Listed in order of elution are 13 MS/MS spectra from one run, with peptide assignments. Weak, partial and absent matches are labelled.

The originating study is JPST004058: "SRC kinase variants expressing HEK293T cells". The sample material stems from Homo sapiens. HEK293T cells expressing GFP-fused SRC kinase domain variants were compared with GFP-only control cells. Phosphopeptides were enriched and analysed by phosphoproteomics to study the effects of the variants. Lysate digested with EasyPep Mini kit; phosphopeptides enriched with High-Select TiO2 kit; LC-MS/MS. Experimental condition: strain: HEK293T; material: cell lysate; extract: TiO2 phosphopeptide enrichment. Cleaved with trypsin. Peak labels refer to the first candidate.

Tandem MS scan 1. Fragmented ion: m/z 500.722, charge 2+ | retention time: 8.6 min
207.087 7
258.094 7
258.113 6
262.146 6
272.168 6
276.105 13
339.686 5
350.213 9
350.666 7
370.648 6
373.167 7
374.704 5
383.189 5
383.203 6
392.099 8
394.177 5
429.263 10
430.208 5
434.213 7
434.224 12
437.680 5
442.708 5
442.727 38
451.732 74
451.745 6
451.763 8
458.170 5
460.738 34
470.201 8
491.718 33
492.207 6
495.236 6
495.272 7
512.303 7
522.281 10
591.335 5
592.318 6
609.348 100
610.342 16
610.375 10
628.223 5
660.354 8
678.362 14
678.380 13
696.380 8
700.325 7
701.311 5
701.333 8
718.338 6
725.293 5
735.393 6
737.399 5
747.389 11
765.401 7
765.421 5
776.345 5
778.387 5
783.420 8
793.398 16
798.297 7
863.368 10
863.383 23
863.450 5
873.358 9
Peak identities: 207.09 [b2-H2O], 262.15 [y2], 339.69 [y6-H3PO4^2+], 383.20 [y7-H3PO4^2+], 392.10 [b3], 451.73 [p-H3PO4^2+], 491.72 [p-H2O^2+], 492.21 [p-NH3^2+], 495.27 [y4-NH3], 512.30 [y4], 591.34 [y5-H2O], 592.32 [y5-NH3], 609.35 [y5], 678.36 [y6-H3PO4], 765.40 [y7-H3PO4], 776.35 [y6], 863.38 [y7]
Sequences that fit: {"HSS(+79.97)PHISR": "likely", "HS(+79.97)SPHISR": "unlikely"}
The peaks do not settle the modification site.

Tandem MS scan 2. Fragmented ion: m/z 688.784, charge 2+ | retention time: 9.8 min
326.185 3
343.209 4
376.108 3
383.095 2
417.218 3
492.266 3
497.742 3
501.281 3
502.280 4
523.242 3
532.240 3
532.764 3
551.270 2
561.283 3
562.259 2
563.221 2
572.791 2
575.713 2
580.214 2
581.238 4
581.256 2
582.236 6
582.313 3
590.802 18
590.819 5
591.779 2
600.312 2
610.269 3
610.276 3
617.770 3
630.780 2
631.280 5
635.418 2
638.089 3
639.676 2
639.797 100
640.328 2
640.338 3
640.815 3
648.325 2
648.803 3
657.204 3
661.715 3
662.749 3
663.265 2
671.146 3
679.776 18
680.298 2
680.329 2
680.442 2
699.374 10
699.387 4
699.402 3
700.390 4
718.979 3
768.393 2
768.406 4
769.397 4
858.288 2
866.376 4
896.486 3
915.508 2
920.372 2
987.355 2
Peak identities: 326.19 [y3-NH3], 343.21 [y3], 383.10 [b3], 492.27 [y10-H3PO4^2+], 497.74 [y9^2+], 501.28 [y5], 532.24 [y10-H2O^2+], 580.21 [b5-H3PO4], 639.80 [p-H3PO4^2+], 679.78 [p-H2O^2+], 699.37 [y7], 768.41 [y8-H3PO4], 858.29 [b7-H2O], 866.38 [y8], 896.49 [y9-H3PO4]
Sequences that fit: {"S(+79.97)QSKS(+79.97)PTGTPAR": "possible", "SQS(+79.97)KS(+79.97)PTGTPAR": "possible"}
The peaks do not settle the modification site.

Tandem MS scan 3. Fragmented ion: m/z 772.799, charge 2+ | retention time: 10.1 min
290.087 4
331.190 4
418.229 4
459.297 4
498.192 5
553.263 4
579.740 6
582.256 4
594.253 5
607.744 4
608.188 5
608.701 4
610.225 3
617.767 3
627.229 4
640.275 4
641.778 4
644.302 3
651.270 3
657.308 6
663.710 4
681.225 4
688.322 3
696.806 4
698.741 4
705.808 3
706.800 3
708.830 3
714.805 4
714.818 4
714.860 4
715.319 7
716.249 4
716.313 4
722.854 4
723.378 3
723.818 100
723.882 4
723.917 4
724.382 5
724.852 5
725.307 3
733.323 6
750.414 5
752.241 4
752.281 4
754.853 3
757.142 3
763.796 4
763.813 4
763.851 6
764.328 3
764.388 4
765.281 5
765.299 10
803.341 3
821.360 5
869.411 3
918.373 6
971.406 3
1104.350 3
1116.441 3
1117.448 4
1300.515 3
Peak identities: 331.19 [y3], 498.19 [y4], 627.23 [y5], 688.32 [b6], 723.82 [p-H3PO4^2+], 763.80 [p-H2O^2+], 803.34 [b7], 918.37 [b8], 1116.44 [b10-H3PO4], 1117.45 [b10-H3PO4 isotope], 1300.52 [b12-H3PO4]
Sequences that fit: {"RTC(+57.02)GVNDDES(+79.97)PSK": "probable"}
Formula: C56H94N19O28PS
Matched intensity: 38%

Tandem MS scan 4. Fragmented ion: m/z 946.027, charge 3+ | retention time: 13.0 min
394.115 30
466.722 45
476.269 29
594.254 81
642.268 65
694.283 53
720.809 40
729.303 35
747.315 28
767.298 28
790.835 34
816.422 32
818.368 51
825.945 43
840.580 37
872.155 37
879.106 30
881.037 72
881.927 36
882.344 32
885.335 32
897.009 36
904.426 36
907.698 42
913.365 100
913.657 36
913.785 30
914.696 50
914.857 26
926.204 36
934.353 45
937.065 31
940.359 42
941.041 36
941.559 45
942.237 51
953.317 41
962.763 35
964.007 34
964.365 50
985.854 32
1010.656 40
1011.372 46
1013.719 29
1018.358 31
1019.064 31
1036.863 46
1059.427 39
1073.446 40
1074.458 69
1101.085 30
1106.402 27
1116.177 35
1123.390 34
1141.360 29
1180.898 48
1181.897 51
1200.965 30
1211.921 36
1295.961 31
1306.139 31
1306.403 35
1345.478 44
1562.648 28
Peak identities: 466.72 [y8^2+], 476.27 [y4], 913.37 [p-H3PO4^3+], 940.36 [p-NH3^3+], 1123.39 [b19^2+], 1180.90 [b20^2+], 1295.96 [b22^2+], 1345.48 [b23^2+]
Sequences that fit: {"NDRDQHTDSTQSANS(+79.97)S(+79.97)PDEDTEVK": "unlikely", "NDRDQHTDSTQS(+79.97)ANSS(+79.97)PDEDTEVK": "unlikely", "NDRDQHTDSTQS(+79.97)ANS(+79.97)SPDEDTEVK": "unlikely"}
The peaks do not settle the modification site.

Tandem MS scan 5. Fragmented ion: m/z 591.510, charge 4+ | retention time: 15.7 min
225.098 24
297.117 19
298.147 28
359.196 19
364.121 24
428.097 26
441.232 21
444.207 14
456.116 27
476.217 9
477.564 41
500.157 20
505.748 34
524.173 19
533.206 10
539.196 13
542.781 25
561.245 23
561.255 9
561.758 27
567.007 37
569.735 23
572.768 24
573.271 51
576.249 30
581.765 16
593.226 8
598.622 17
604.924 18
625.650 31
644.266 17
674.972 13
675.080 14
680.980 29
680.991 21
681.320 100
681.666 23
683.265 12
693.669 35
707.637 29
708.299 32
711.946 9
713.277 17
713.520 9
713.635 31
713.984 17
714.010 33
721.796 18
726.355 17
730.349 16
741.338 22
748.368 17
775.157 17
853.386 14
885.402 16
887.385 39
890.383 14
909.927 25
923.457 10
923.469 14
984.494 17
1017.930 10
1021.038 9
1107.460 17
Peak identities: 225.10 [b2], 476.22 [y4], 561.26 [y11^2+], 567.01 [p-H3PO4^4+], 572.77 [b11-H3PO4^2+], 713.64 [y20^3+], 721.80 [y14-H2O^2+], 748.37 [b7-H2O], 887.39 [y9]
Sequences that fit: {"SHPETLTHTAS(+79.97)PHPGGAEEGDR": "unlikely", "SHPET(+79.97)LTHTASPHPGGAEEGDR": "unlikely", "SHPETLT(+79.97)HTASPHPGGAEEGDR": "unlikely"}
The peaks do not settle the modification site.

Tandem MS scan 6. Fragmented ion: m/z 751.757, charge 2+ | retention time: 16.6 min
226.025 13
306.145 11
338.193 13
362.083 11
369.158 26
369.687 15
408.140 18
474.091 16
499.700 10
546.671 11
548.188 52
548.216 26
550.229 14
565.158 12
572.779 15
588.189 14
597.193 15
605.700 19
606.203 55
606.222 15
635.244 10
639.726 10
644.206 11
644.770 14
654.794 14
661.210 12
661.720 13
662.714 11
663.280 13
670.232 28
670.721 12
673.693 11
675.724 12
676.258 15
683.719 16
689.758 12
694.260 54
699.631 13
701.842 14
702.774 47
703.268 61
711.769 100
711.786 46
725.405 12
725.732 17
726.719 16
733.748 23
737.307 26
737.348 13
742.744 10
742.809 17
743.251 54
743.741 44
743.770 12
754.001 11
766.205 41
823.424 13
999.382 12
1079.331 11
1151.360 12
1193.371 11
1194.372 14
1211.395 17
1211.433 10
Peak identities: 369.16 [y4^2+], 408.14 [b3], 474.09 [int(DY(+79.97)D)], 548.19 [y6^2+], 597.19 [y7-NH3^2+], 605.70 [y7^2+], 661.21 [y8-H2O^2+], 661.72 [y8-NH3^2+], 670.23 [y8^2+], 702.77 [p-H3PO4^2+], 737.31 [y4], 742.74 [p-H2O^2+], 743.25 [p-NH3^2+], 766.21 [b5], 1193.37 [y7-NH3], 1194.37 [y7-NH3 isotope]
Sequences that fit: {"YEDY(+79.97)DY(+79.97)RYR": "likely", "YEDY(+79.97)DYRY(+79.97)R": "unlikely"}
The peaks do not settle the modification site.

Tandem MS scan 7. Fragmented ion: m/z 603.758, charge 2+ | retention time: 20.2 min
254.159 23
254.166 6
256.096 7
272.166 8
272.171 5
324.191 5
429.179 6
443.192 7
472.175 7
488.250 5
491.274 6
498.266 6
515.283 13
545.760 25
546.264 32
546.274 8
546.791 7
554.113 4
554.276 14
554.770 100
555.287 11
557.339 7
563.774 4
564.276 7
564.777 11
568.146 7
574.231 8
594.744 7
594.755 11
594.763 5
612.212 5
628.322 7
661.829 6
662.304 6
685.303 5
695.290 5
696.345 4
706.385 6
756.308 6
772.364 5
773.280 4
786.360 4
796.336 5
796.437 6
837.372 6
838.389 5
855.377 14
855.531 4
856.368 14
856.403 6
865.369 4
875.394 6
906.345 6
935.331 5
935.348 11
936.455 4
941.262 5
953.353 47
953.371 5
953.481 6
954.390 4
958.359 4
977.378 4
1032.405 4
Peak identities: 254.16 [b2], 272.17 [y2], 554.77 [p-H3PO4^2+], 594.76 [p-H2O^2+], 685.30 [y5], 786.36 [y6], 837.37 [b7-H3PO4], 855.38 [y7-H3PO4], 935.35 [b7], 953.35 [y7], 1032.41 [b8]
Sequences that fit: {"RPS(+79.97)TY(+79.97)GIPR": "likely", "PRS(+79.97)TY(+79.97)GIPR": "unlikely", "RPST(+79.97)Y(+79.97)GIPR": "unlikely"}

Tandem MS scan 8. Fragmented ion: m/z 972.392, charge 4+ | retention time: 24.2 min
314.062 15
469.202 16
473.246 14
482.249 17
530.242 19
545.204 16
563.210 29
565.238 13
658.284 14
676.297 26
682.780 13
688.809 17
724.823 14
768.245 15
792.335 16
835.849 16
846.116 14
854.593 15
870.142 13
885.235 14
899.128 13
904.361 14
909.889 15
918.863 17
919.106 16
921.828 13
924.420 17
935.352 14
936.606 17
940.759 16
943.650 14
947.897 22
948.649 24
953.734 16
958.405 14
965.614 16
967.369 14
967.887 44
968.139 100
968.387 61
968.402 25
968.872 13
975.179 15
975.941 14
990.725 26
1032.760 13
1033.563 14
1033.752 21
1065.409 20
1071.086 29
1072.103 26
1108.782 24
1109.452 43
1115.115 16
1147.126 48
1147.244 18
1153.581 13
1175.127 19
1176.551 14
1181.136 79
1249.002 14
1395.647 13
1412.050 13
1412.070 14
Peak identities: 545.20 [b6-H2O], 563.21 [b6], 565.24 [y10^2+], 658.28 [b7-H2O], 676.30 [b7], 947.90 [p-H3PO4^4+], 967.89 [p-H2O^4+], 968.14 [p-NH3^4+], 968.39 [p-NH3^4+ isotope], 1032.76 [y27^3+], 1071.09 [y28^3+], 1108.78 [y29^3+], 1147.13 [y30^3+], 1249.00 [b23-H2O^2+]
Sequences that fit: {"GGTMTDLDEQEDESMETTGKDEDENSTGNKGEQT(+79.97)K": "unlikely", "GGTMTDLDEQEDESMETTGKDEDENS(+79.97)TGNKGEQTK": "unlikely", "GGTMTDLDEQEDES(+79.97)METTGKDEDENSTGNKGEQTK": "unlikely", "GGTMTDLDEQEDESMETTGKDEDENST(+79.97)GNKGEQTK": "unlikely"}
The peaks do not settle the modification site.

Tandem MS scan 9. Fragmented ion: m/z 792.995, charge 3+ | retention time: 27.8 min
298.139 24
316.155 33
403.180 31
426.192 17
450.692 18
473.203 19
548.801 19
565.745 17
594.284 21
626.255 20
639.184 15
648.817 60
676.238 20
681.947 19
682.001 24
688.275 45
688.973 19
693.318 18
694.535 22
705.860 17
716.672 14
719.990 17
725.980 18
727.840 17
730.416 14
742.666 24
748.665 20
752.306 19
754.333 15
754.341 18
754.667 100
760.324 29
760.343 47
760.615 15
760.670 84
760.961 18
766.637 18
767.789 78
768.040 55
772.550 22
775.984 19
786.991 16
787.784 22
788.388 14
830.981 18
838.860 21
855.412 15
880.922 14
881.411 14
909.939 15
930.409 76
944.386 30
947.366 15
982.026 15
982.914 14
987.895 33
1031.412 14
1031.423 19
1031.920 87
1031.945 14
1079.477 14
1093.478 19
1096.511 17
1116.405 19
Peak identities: 298.14 [b3-H2O], 316.16 [b3], 403.18 [b4], 648.82 [y12^2+], 760.34 [p-H3PO4^3+], 786.99 [p-H2O^3+], 944.39 [y17^2+], 987.90 [y18^2+], 1031.41 [y19^2+], 1079.48 [y10-NH3], 1096.51 [y10]
Sequences that fit: {"SDLSSSS(+79.97)GS(+79.97)LSLSHGSSSLEHR": "unlikely", "SDLSSS(+79.97)SGS(+79.97)LSLSHGSSSLEHR": "unlikely", "SDLSSS(+79.97)S(+79.97)GSLSLSHGSSSLEHR": "unlikely", "SDLSS(+79.97)SS(+79.97)GSLSLSHGSSSLEHR": "unlikely"}
The peaks do not settle the modification site.

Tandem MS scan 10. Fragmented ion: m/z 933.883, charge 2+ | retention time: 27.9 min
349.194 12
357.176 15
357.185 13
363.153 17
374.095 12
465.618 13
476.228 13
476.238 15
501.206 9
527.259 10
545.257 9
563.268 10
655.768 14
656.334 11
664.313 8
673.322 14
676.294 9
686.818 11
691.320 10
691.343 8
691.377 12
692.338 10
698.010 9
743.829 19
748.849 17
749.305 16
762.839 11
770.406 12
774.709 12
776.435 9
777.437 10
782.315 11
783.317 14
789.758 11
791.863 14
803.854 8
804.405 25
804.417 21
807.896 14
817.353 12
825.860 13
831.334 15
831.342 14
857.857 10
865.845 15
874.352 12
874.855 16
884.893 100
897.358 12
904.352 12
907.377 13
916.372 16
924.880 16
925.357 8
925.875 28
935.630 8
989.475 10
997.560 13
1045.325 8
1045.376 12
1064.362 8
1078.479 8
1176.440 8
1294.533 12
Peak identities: 357.18 [b4-H2O], 476.24 [b5], 501.21 [y4], 545.26 [b6-H2O], 563.27 [b6], 673.32 [b7-H2O], 691.32 [b7], 743.83 [b15-H3PO4^2+], 749.31 [b14^2+], 782.32 [y7], 804.41 [b8], 831.33 [y15-NH3^2+], 865.85 [b16-NH3^2+], 874.35 [b16^2+], 874.86 [b16^2+ isotope], 884.89 [p-H3PO4^2+], 924.88 [p-H2O^2+], 1176.44 [y10]
Sequences that fit: {"STSVTSQIS(+79.97)NGSHMSYT": "probable"}
Formula: C72H116N21O33PS
Matched intensity: 38%

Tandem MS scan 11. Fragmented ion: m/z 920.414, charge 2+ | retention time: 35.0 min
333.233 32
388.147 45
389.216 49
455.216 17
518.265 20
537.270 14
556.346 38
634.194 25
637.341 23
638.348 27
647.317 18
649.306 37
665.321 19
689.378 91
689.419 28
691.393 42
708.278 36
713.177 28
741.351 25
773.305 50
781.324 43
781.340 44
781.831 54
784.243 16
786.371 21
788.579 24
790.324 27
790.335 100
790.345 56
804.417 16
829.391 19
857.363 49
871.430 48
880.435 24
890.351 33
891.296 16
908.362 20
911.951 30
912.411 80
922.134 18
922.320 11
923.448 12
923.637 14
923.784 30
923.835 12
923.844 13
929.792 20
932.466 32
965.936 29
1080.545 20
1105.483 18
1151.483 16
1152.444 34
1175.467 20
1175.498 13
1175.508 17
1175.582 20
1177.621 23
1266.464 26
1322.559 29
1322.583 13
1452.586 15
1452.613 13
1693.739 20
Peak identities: 389.22 [b3], 518.27 [b4], 556.35 [y5-H2O], 647.32 [b5-H2O], 665.32 [b5], 689.38 [y6], 781.34 [y12-H2O^2+], 781.83 [y12-NH3^2+], 790.34 [y12^2+], 804.42 [y7], 871.43 [p-H3PO4^2+], 890.35 [b6-H2O], 908.36 [b6], 932.47 [y8], 1175.50 [y9], 1266.46 [b9], 1322.56 [y10], 1693.74 [b13]
Sequences that fit: {"FLQEFY(+79.97)QDDELGKK": "confident"}
Formula: C81H119N18O29P
Matched intensity: 36%

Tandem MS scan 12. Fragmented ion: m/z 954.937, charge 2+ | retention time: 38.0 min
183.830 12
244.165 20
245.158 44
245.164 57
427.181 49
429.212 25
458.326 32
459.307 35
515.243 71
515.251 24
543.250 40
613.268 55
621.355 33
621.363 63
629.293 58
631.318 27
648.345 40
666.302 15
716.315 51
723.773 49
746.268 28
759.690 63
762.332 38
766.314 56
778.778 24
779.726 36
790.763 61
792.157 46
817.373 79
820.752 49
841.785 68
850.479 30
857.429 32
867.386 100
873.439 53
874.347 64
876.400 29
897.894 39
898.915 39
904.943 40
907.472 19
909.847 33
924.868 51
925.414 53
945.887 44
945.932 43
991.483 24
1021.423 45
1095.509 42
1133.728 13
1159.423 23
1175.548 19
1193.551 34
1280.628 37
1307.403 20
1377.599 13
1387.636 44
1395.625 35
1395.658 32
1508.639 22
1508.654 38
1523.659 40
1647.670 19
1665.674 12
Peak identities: 244.17 [y2], 515.24 [b5], 621.36 [y5], 629.29 [b6], 716.32 [b7], 762.33 [y12^2+], 817.37 [b8], 867.39 [y14-NH3^2+], 945.93 [p-H2O^2+], 1175.55 [y9-H2O], 1193.55 [y9], 1377.60 [y11-NH3], 1523.66 [y12], 1647.67 [b14-H2O], 1665.67 [b14]
Sequences that fit: {"ASNLENSTY(+79.97)DLYTIPK": "probable"}
Formula: C81H126N19O32P
Matched intensity: 26%

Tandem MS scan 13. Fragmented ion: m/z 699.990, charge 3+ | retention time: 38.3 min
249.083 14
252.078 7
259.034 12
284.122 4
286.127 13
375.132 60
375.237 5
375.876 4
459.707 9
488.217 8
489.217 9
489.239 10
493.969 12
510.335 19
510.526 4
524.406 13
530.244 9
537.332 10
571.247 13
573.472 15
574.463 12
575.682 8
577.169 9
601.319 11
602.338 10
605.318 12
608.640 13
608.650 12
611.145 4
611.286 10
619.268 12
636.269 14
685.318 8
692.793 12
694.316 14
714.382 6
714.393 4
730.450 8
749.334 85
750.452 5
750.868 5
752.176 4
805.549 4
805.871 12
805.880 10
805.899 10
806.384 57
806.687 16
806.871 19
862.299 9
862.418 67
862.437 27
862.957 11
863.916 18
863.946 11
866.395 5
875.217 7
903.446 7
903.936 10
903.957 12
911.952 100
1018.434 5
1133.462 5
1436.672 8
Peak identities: 375.13 [b3], 488.22 [b4], 611.29 [b11-NH3^2+], 692.79 [y11^2+], 694.32 [p-NH3^3+], 714.38 [b6], 749.33 [y12^2+], 805.88 [y13^2+], 862.42 [y14^2+], 903.45 [y15-NH3^2+], 911.95 [y15^2+], 1018.43 [y8], 1133.46 [y9]
Sequences that fit: {"DC(+57.02)VLIINHDTGEY(+79.97)VLEK": "probable"}
Formula: C88H141N22O33PS
Matched intensity: 41%